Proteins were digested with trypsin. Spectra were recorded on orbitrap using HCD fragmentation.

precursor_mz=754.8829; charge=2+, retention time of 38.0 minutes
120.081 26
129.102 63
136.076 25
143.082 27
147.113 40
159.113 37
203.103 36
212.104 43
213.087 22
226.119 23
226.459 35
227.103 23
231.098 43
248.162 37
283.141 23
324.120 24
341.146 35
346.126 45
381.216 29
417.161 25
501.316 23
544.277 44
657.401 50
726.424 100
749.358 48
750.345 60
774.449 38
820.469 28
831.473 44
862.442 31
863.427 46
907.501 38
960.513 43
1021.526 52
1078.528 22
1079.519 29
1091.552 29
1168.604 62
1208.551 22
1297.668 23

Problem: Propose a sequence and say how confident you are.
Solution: {"NPEFNSYGVLNVR": 0.90}

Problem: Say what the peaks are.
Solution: immonium F 120.081, immonium Y 136.076, b2 212.104, b3-NH3 324.120, b3 341.146, y4 501.316, y6 657.401, y7 820.469, y8 907.501, y10 1168.604
Likely co-fragmented peptide: TEDAMEGPLAFAQK, 2+, precursor 754.36. Ions: y1 147.113, b2 231.098, b3 346.126, b4 417.161, y7 774.449, y8 831.473, y9 960.513, y10 1091.552